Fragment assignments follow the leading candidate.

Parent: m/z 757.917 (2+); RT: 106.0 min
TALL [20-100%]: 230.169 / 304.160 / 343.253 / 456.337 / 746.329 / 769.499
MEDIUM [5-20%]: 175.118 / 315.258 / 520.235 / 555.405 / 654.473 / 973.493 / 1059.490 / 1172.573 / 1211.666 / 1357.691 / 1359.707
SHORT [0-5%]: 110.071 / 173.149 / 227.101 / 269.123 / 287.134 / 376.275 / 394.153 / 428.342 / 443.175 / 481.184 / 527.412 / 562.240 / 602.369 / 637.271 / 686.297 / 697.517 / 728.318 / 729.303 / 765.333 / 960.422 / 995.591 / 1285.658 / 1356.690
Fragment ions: y6 = 746.329 | b5 = 769.499 | y2 = 304.160 | b2 = 456.337 | b1 = 343.253 | tag ion = 230.169 | b3 = 555.405 | y1 = 175.118 | b4 = 654.473 | a1 = 315.258 | b9 = 1211.666 | y10 = 1172.573 | y4 = 520.235 | y9 = 1059.490 | y6-NH3 = 729.303 | b7 = 995.591 | a2 = 428.342 | y8 = 960.422 | y2-NH3 = 287.134 | internal PE = 227.101 | a3 = 527.412 | y6-H2O = 728.318 | internal DPET = 443.175
Assignment: [TMT6plex]-LLVVDPETDER
Certainty: confident
Lower-ranked matches: n/a
Formula: C63[13C]4H112N15[15N]O23
Calculated mass: 1513.8191 Da
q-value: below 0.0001
From protein: Na(+)/H(+) exchange regulatory cofactor NHE-RF (SLC9A3R1, A0ABI8AF27)
Position in protein: 88-98
Precursor neutral mass: 1513.819 Da
Order not shown by the fragments: P6-E7, T8-D9

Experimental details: The biological source of the sample is Felis catus. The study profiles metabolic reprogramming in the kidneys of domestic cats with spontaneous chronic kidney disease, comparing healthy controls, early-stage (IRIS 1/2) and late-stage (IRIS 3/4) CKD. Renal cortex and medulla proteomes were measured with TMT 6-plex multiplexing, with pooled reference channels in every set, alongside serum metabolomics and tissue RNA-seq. Recorded for this sample: material: kidney cortex. Cleavage enzyme: trypsin. Spectra were acquired on Orbitrap Fusion Lumos.